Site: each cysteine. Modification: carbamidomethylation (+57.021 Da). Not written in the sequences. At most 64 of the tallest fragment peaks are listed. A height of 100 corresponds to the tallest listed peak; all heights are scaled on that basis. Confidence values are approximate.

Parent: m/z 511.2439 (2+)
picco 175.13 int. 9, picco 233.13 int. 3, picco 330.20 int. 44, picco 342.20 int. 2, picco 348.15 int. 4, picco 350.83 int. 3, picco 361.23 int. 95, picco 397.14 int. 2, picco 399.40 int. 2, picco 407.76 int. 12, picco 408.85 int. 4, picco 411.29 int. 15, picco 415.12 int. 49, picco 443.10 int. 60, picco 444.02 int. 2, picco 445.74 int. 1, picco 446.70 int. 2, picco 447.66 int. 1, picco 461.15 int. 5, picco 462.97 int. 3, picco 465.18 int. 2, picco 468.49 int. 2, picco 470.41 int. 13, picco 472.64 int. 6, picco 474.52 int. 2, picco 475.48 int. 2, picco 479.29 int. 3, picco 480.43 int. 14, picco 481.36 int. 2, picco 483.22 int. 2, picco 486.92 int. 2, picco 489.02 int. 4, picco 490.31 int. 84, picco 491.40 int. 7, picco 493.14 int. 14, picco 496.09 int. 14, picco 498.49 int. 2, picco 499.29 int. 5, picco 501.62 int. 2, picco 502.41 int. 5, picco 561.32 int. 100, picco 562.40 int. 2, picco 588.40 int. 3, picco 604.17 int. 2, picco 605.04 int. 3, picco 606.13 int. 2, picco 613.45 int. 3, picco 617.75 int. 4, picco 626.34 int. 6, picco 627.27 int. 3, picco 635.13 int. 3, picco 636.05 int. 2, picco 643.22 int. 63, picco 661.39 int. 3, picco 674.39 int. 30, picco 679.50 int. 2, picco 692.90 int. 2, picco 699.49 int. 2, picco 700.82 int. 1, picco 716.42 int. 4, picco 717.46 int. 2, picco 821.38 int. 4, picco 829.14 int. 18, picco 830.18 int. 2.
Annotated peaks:
175.13  y_1
361.23  y_2
490.31  y_3
561.32  y_4
674.39  y_5
821.38  y_6
411.29  y_6²⁺
348.15  b_3
461.15  b_4
661.39  b_6
330.20  b_3-H2O
643.22  b_6-H2O
491.40  y_3 13C
562.40  y_4 13C
Call: EAM(+15.99)IAEWR, probability 99%
Calculated mass: 1020.4699 Da
Error: +3.3 ppm
Explained intensity: 61%
Backbone bonds with an ion: 6 of 7
Neutral mass: 1020.473 Da
Order not fixed by the main ion series: E1-A2

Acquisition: The sample under study is from Trypanosoma brucei. Sample details: material: cell lysate; treatment: affinity pull-down with TbUMSBP2 bait; extract: high-salt eluate, SDS-PAGE gel band, tryptic digest. Digestion: trypsin. Instrument: LTQ Orbitrap, CID. Fragment m/z values are accurate only to about 0.5.